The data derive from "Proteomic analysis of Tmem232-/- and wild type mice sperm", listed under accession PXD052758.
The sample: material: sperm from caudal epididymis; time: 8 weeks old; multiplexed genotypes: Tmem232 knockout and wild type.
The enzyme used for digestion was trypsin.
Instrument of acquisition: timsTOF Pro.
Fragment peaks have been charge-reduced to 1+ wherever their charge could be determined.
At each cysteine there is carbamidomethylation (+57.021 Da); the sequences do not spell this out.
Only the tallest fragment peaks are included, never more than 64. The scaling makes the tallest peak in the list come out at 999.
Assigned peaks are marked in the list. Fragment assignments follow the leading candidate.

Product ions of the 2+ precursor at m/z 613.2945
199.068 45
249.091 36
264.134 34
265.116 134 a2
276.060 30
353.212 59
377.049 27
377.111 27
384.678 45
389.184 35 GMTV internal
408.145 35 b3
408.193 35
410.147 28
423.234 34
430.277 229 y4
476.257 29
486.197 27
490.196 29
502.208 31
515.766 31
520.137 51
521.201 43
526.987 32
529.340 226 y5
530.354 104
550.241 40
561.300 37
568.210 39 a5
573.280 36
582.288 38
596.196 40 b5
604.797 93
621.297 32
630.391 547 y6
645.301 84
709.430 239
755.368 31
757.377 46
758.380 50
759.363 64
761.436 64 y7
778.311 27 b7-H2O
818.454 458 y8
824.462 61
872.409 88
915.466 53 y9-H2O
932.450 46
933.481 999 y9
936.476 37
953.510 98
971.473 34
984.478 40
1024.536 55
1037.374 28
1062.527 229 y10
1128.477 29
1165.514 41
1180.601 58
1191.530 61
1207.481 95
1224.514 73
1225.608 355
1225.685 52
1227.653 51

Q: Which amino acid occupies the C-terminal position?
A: Residue: arginine (R).

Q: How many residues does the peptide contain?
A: Length: 11 residues.

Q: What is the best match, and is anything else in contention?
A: YEDGMTVGVVR (confidence 0.99)

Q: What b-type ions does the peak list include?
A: b3 and b5.